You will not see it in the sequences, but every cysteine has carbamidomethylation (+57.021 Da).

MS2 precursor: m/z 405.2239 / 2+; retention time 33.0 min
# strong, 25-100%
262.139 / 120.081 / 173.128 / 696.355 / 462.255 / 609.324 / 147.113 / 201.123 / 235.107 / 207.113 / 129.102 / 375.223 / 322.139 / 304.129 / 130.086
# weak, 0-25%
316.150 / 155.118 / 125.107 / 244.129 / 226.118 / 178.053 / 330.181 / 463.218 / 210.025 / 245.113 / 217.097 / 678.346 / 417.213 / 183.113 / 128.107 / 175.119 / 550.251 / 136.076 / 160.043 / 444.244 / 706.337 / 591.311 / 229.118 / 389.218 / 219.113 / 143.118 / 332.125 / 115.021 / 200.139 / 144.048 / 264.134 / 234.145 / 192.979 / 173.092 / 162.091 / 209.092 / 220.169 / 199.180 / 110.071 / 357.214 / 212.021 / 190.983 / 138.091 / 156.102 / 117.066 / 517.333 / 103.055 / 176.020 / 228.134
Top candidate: LSFSLDK
Reliability: 99%
Close rivals: none
Modifications: none
Calculated mass: 808.4331 Da
Neutral mass: 808.433 Da
Order not shown by the fragments: none
Interpreted peaks:
| m/z | ion |
|---|---|
| 120.081 | immonium F |
| 129.102 | y1-H2O |
| 130.086 | y1-NH3 |
| 147.113 | y1 |
| 173.128 | a2 |
| 183.113 | b2-H2O |
| 201.123 | b2 |
| 207.113 | internal-SF-CO |
| 217.097 | internal-SF-H2O |
| 229.118 | internal-LD |
| 235.107 | internal-SF |
| 244.129 | y2-H2O |
| 245.113 | y2-NH3 |
| 262.139 | y2 |
| 304.129 | internal-SFS-H2O |
| 316.150 | internal-SLD |
| 322.139 | internal-SFS |
| 330.181 | b3-H2O |
| 357.214 | y3-H2O |
| 375.223 | y3 |
| 417.213 | b4-H2O |
| 444.244 | y4-H2O |
| 462.255 | y4 |
| 463.218 | internal-FSLD |
| 591.311 | y5-H2O |
| 609.324 | y5 |
| 678.346 | y6-H2O |
| 696.355 | y6 |

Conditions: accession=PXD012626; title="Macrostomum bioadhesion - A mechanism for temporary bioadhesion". The biological material was derived from Macrostomum lignano. Conditions of this sample: strain: DV1; material: adhesive footprints. For digestion, trypsin was used. Instrument = Q Exactive; fragmentation = HCD.